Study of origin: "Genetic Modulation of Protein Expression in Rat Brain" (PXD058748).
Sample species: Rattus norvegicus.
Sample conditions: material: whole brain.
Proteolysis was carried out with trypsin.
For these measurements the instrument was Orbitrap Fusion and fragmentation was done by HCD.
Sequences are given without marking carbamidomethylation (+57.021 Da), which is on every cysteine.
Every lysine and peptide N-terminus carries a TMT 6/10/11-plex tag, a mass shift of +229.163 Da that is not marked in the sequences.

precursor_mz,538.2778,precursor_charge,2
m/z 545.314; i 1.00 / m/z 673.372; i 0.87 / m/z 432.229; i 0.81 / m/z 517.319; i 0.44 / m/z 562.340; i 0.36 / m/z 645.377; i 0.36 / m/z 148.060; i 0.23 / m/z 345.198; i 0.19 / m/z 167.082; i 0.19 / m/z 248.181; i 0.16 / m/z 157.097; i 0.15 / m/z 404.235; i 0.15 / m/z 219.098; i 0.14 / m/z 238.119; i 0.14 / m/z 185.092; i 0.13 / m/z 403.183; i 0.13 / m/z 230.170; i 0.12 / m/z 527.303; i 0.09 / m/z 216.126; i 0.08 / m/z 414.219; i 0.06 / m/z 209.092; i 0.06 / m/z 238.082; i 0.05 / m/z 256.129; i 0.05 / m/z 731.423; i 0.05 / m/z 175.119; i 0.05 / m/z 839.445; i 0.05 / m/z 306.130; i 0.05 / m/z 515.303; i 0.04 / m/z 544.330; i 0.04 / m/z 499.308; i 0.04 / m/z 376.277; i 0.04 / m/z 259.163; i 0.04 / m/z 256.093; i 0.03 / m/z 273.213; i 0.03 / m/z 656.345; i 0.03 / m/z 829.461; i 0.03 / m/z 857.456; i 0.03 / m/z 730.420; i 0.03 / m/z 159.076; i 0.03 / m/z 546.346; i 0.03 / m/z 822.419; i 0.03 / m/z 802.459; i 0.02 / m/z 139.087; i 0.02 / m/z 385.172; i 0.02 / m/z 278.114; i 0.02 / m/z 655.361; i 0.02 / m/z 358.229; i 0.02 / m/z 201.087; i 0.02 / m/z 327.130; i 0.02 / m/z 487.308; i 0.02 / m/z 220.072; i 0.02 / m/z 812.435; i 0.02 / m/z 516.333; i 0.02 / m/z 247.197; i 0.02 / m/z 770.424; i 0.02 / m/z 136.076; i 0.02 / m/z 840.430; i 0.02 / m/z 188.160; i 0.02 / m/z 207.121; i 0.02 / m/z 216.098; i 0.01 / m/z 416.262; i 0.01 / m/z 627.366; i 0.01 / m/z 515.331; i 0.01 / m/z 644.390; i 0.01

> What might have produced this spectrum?
DSLQPSAE
Probability correct: 99%
Also possible: none found

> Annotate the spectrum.
y1 148.06, int. PS-28 157.10, int. SA 159.08, int. PS-18 167.08, int. PS 185.09, y2-18 201.09, y2 219.10, whole tag 230.17, int. PSA-18 238.12, int. PSA 256.13, y3 306.13, b1 345.20, y4-18 385.17, y4 403.18, a2 404.24, b2-18 414.22, b2 432.23, a3 517.32, b3-18 527.30, b3 545.31, a4 645.38, b4-18 655.36, b4-17 656.35, b4 673.37, b5 770.42, a6 829.46, b6-18 839.45, b6-17 840.43, b6 857.46